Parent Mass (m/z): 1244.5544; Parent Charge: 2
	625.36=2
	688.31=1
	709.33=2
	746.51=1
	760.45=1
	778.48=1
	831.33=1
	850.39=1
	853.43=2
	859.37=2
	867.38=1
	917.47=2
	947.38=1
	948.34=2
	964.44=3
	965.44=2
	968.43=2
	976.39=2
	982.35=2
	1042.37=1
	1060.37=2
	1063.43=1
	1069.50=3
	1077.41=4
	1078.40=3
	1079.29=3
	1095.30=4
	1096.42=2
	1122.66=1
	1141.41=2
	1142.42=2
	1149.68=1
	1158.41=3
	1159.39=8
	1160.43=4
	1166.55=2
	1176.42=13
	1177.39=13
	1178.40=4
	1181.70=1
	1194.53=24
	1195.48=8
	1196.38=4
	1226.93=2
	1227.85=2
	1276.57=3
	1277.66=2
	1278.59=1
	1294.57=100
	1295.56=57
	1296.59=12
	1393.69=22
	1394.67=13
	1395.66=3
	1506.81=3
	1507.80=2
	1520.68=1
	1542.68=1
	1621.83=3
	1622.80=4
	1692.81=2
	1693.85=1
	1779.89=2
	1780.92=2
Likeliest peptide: SMSNSSDSADIVPQTDLDTFETK
Probability: 0.99
Calculated monoisotopic mass: 2487.0959 Da; Explained intensity: 77%; Order not shown by the fragments: S1-A9, P13-Q14, L17-D18, T19-K23
Explained peaks: y5 625.36, y7 853.43, b10-H2O 964.44, y8 968.43, b10 982.35, y9 1069.50, b11-H2O 1077.41, b11 1095.30, b11 iso1 1096.42, b12-H2O 1176.42, b12-NH3 1177.39, b12-NH3 iso1 1178.40, b12 1194.53, b12 iso1 1195.48, y11-H2O 1276.57, y11 1294.57, y11 iso1 1295.56, y12 1393.69, y12 iso1 1394.67, y13 1506.81, y13 iso1 1507.80, b15 1520.68, y14 1621.83, y14 iso1 1622.80

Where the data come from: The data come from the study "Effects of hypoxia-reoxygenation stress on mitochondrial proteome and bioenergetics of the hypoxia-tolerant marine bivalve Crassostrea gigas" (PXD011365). Sample from Magallana gigas. Cleavage enzyme: trypsin. Low-resolution MS/MS; allow 0.5 m/z on fragment masses.